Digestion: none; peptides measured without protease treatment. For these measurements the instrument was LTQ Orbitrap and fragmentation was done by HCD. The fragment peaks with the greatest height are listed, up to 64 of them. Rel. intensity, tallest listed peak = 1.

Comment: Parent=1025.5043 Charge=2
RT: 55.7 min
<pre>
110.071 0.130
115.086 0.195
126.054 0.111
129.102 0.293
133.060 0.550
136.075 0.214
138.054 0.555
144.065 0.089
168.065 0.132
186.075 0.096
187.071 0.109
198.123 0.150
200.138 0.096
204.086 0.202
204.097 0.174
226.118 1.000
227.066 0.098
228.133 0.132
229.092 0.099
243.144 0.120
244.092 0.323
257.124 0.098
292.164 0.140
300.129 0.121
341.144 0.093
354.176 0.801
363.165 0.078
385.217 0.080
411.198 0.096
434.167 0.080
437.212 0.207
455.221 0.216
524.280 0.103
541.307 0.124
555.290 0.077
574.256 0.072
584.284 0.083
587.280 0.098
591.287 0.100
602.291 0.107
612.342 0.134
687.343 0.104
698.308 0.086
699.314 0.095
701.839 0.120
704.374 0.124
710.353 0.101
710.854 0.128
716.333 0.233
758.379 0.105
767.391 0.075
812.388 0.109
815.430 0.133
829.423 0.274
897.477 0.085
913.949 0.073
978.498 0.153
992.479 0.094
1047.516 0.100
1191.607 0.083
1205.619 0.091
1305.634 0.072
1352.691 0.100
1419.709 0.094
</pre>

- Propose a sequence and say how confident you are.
  - DQPQQTFNIYKANNIAAN (high, 99%)

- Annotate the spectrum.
  133.060 = y1 | 136.075 = Imm-Y | 187.071 = y2-NH3 | 204.097 = y2 | 227.066 = b2-NH3 | 244.092 = b2 | 257.124 = y3-H2O | 300.129 = int. ANN | 341.144 = b3 | 354.176 = int. QPQ | 363.165 = int. TFN | 455.221 = int. PQQT | 602.291 = int. PQQTF | 687.343 = y7 | 698.308 = b6 | 716.333 = int. PQQTFN | 815.430 = y8 | 978.498 = y9 | 1205.619 = y11 | 1352.691 = y12

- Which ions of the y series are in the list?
  y1, y2, y7, y8, y9, y11 and y12.

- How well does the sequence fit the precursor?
  m/z calculated: 1025.5031. Resulting error: +1.2 ppm.

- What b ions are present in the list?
  b2, b3 and b6.